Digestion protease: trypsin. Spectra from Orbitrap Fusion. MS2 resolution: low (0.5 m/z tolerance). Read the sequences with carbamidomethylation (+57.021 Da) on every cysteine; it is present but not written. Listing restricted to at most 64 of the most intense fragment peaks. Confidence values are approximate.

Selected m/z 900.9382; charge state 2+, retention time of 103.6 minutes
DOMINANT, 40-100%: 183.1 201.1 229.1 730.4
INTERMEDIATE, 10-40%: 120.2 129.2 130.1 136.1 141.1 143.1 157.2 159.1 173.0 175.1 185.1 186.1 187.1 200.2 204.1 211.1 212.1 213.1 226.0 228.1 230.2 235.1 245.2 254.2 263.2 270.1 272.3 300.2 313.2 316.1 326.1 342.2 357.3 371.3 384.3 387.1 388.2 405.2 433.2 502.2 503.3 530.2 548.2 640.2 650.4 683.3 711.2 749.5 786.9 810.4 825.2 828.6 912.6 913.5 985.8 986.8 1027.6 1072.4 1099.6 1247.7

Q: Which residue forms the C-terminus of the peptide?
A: It is lysine (K).

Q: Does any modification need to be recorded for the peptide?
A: No, none.

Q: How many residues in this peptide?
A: Residues: 16.

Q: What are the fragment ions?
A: {"204.1": "y2+ +GK", "388.2": "y4+ +AI", "503.3": "y5+ +D", "650.4": "y6+ +F", "749.5": "y7+ +V", "912.6": "y8+ +Y", "1027.6": "y9+ +D", "1247.7": "y11+ +GY", "730.4": "y13++ +PD", "786.9": "y14++ +L", "229.1": "b2+ +EV", "342.2": "b3+ +L", "129.2": "y1-H2O+", "187.1": "y2-NH3+", "211.1": "b2-H2O+", "201.1": "a2+", "120.2": "imm(F)", "136.1": "imm(Y)"}

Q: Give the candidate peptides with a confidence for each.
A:
1. EVLPDGYDYVFDAIGK (confident)

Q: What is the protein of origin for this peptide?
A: Alcohol dehydrogenase (MSMEI_1106, I7G4V7), residues 258 to 273.

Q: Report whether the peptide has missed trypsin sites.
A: Missed sites: 0.

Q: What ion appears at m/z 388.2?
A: What appears at m/z 388.2 is y4+, namely the last 4 residues (AIGK), charge 1+.